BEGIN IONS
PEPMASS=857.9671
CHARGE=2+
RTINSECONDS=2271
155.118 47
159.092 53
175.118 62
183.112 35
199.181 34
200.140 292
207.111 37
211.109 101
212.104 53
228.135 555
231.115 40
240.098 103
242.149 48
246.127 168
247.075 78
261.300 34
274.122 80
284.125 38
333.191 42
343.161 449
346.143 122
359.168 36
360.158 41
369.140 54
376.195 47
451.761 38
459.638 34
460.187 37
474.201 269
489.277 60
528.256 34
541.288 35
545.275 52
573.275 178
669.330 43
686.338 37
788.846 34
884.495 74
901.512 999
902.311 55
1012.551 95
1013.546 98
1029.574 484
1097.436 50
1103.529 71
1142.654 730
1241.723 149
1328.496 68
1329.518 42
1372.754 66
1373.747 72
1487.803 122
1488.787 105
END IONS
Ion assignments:
ion	m/z
y1	175.118
y3	376.195
y4	489.277
y8	901.512
y9	1029.574
y10	1142.654
y11	1241.723
y12	1372.754
y13	1487.803
b2	228.135
b3	343.161
b4	474.201
b5	573.275
y3-17	359.168
y8-17	884.495
y9-17	1012.551
b2-17	211.109
b6-17	669.330
a2	200.140
a5	545.275
MV internal	231.115
IQ internal	242.149
DM internal	247.075
DMV internal	346.143
LDM internal	360.158
y9-17 13C	1013.546
y12 13C	1373.747
Proposed sequence: NLDMVIQPTTLLNSR
Confidence: 0.99
Explained intensity: 79%
Bonds covered: 9 of 14
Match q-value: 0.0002
Measured neutral mass: 1713.920 Da
Residues whose order the peaks leave open: N1-L2, P8-L11, N13-S14

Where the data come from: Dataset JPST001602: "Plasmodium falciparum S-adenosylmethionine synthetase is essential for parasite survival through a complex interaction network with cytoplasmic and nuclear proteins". Sample conditions: organism: Plasmodium falciparum; strain: NF54; extract: streptavidin pull-down of biotinylated proteins; method: nanoLC-MS/MS Orbitrap Exploris 480 DDA positive mode. The digesting enzyme was trypsin. Peptides were fragmented with HCD.